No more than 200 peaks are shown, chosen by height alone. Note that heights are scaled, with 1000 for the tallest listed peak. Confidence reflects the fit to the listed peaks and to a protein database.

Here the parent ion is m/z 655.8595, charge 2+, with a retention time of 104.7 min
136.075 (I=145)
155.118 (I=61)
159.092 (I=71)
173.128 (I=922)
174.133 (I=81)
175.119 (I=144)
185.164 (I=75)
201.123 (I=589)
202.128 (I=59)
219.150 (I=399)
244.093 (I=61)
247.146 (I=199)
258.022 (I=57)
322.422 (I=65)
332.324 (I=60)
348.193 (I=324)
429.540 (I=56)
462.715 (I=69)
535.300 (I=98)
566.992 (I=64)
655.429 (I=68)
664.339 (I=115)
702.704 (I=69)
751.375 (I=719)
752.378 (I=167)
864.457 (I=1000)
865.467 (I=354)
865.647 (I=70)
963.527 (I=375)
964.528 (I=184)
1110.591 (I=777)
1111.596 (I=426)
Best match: TVFVLSENFVR, probability 0.99
PTMs: none; Molecular formula: C61H95N15O17; Monoisotopic mass: 1309.7030 Da; Mass error: +1.1 ppm; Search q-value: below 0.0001; From protein: Toll-like receptor 2 (Tlr2, Q9QUN7); Position in protein: 699-709; Measured neutral mass: 1309.704 Da
Fragment matches: {"173.128": "a2+", "174.133": "a2+ isotope", "175.119": "y1+", "201.123": "b2+", "202.128": "b2+ isotope", "219.150": "internal VF-CO", "244.093": "internal EN", "247.146": "internal VF", "348.193": "b3+", "535.300": "y4+", "664.339": "y5+", "751.375": "y6+", "752.378": "y6+ isotope", "864.457": "y7+", "865.467": "y7+ isotope", "963.527": "y8+", "964.528": "y8+ isotope", "1110.591": "y9+", "1111.596": "y9+ isotope"}

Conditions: The sample analysed here came from Mus musculus. Protein digestion was performed with trypsin. The measurements used Orbitrap Exploris 480 as the mass spectrometer and HCD for fragmentation.